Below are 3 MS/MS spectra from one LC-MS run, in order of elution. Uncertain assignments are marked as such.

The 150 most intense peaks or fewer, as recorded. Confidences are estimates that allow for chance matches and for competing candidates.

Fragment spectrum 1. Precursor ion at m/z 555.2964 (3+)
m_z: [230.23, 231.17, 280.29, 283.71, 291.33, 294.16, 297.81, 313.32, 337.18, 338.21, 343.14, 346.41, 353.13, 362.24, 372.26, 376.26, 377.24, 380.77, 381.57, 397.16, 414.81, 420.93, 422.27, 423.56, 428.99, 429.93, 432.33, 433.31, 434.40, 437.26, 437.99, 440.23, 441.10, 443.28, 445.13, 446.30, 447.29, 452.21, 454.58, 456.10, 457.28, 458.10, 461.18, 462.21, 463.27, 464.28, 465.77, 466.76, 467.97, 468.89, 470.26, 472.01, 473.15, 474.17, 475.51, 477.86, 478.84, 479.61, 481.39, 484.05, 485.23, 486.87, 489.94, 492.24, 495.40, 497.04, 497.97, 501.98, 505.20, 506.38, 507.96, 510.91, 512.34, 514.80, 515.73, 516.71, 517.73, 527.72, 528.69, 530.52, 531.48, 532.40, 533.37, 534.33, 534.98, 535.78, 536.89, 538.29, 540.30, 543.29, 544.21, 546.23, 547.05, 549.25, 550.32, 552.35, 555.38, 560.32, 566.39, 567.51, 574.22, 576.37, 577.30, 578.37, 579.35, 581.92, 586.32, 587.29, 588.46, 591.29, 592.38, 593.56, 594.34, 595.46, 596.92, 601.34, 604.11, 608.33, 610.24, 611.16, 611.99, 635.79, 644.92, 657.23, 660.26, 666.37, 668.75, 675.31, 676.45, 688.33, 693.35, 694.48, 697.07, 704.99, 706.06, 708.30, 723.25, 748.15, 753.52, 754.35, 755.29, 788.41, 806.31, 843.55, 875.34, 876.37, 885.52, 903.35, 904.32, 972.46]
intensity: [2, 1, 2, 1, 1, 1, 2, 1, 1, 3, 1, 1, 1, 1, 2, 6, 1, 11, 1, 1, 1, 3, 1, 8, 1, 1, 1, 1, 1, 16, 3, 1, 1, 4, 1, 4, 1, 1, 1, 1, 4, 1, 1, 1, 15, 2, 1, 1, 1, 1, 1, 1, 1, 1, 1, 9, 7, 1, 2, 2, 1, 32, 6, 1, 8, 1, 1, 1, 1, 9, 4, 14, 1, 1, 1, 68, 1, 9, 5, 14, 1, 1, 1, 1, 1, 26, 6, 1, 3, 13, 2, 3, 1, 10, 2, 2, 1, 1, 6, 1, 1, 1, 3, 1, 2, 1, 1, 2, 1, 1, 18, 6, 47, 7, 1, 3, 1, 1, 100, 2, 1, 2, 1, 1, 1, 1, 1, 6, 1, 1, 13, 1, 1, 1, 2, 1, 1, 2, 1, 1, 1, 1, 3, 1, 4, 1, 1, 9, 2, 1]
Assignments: 376.26 is y1 +K(+229.16), 463.27 is y2 +S, 592.38 is y3 +E, 693.35 is y4 +T, 535.78 is y7++ +PS(+79.97)L, 457.28 is b2 +(+229.16)-LN, 594.34 is b3 +H, 297.81 is b3++, 601.34 is b8++, 446.30 is y2-NH3, 675.31 is y4-H2O, 577.30 is b3-NH3, 380.77 is b5-H3PO4++, 437.26 is b6-H3PO4++, 552.35 is b8-H3PO4++, 566.39 is a3, 549.25 is precursor-H2O+++, 377.24 is y1 isotope, 447.29 is y2-NH3 isotope, 458.10 is b2 isotope, 464.28 is y2 isotope, 578.37 is b3-NH3 isotope, 593.56 is y3 isotope, 595.46 is b3 isotope, 676.45 is y4-H2O isotope, 694.48 is y4 isotope
Peptide candidates:
1. (+229.16)-LNHPS(+79.97)LTESK(+229.16) - highly likely

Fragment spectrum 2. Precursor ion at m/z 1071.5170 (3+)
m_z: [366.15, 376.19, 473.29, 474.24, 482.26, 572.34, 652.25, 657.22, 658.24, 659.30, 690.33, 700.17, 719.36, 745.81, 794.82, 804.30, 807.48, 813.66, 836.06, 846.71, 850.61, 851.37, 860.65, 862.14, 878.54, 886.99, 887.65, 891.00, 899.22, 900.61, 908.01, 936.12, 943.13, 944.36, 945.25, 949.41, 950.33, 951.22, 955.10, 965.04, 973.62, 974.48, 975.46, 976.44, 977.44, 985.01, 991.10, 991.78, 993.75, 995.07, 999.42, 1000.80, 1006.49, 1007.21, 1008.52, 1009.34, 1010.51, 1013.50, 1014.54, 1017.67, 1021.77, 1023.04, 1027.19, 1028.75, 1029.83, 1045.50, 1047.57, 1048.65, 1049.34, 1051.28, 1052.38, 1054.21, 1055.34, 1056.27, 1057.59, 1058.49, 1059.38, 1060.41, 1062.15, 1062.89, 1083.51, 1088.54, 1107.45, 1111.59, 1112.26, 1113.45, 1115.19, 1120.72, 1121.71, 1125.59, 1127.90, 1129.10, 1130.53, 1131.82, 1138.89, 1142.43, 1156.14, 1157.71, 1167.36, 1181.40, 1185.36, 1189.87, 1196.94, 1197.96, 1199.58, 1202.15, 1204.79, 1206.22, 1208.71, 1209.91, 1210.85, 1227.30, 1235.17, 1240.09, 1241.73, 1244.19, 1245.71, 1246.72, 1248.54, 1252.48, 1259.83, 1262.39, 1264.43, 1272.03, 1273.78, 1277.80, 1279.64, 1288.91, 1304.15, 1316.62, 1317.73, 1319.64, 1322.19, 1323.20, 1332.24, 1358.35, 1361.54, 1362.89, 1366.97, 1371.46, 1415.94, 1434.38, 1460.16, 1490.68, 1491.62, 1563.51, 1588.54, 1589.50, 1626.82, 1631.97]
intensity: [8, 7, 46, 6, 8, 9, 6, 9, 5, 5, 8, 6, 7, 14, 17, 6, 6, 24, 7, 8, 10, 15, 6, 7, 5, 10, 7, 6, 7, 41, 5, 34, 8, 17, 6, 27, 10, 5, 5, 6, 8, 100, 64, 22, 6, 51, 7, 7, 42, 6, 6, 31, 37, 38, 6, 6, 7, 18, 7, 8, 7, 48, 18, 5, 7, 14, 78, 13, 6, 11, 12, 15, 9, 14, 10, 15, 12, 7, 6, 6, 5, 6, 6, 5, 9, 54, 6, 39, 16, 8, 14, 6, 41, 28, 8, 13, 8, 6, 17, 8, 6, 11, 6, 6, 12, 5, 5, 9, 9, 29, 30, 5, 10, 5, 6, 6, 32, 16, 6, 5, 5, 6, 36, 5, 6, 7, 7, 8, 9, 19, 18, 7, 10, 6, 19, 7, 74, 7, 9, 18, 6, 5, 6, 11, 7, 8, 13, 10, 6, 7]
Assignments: none
Peptide candidates: unassigned

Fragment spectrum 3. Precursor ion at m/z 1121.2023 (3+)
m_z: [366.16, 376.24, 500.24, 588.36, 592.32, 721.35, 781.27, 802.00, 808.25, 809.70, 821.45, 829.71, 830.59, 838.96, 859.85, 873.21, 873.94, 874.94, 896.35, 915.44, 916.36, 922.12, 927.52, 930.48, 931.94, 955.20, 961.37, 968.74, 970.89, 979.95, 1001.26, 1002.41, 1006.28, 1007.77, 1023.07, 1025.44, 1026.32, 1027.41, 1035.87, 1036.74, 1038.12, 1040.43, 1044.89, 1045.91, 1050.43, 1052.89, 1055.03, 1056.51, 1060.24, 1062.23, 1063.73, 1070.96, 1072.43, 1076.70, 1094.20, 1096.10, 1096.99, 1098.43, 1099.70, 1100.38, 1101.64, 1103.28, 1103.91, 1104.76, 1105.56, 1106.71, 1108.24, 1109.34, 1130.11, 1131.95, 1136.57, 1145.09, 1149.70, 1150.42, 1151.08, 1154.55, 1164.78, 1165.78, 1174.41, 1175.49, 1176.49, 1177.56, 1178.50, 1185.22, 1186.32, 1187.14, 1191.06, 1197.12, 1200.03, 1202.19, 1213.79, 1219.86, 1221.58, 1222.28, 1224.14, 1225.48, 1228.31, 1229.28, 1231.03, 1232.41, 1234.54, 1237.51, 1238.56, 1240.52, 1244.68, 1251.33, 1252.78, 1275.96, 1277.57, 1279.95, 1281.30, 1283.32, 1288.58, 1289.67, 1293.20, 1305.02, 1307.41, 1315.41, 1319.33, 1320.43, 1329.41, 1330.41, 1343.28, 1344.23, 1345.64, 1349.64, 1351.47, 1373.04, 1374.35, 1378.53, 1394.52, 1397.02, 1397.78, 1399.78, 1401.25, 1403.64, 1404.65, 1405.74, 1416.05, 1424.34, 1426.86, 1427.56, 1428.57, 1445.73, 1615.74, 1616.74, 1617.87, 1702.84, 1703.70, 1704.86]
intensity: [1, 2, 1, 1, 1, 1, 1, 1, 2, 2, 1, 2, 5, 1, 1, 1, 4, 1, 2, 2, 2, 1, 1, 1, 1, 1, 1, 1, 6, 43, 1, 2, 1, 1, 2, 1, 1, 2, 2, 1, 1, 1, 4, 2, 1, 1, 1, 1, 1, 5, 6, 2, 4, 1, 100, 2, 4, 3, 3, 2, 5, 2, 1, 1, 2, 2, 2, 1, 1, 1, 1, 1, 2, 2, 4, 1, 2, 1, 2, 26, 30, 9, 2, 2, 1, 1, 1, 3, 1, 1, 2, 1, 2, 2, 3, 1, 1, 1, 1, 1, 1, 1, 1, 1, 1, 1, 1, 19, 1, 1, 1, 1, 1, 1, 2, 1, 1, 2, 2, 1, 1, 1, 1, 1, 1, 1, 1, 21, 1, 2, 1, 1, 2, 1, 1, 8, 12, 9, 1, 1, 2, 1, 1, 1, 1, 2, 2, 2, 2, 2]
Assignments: none
Peptide candidates: no reliable match

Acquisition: Sample: Homo sapiens. The study examines how short (3 h) amino acid withdrawal remodels the phosphoproteome of cytosolic and nuclear fractions of HEK293T cells. Fractionated samples from fed and starved cells were combined by TMT labelling, enriched for phosphopeptides and split into high-pH fractions. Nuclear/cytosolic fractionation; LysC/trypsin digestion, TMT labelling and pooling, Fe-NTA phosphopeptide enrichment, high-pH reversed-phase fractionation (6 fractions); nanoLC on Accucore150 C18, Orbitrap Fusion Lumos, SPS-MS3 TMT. Experimental condition: strain: HEK293T; material: cells; extract: phosphopeptide enrichment (Fe-NTA); fraction: 6. Digested with trypsin. Fragmentation: CID; instrument: Orbitrap Fusion Lumos. Fragment masses are of low resolution, good to about 0.5 m/z.